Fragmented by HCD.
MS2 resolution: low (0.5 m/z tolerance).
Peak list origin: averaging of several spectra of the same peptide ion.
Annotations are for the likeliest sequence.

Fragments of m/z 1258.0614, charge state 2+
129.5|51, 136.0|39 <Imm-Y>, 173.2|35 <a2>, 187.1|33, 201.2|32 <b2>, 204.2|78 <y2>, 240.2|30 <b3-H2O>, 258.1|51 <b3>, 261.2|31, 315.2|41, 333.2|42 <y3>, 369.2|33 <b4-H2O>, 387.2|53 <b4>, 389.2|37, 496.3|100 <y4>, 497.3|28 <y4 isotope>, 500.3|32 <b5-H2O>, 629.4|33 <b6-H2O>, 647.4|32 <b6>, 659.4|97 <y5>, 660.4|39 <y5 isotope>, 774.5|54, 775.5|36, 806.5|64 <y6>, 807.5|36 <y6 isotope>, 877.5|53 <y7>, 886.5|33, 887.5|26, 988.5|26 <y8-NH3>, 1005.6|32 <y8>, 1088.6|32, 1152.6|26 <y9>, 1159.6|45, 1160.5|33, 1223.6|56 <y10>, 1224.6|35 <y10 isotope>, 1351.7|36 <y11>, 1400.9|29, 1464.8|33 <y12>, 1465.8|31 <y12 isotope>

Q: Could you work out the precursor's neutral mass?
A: Subtract 1.00728 from the m/z and multiply the result by 2: 2514.108 Da.

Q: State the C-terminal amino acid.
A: Lysine, written K.

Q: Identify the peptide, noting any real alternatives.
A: SIGEMEQEFLQAM[Oxidation]QAFYYEGK (0.99)

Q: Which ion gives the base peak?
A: Assignment for m/z 496.3: y4, i.e. the last 4 residues (YEGK), charge 1+.

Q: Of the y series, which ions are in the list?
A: y2, y3, y4, y5, y6, y7, y8, y9, y10, y11 and y12.

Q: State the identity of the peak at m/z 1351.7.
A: m/z 1351.7, ion y11, the last 11 residues (QAMQAFYYEGK), charge 1+.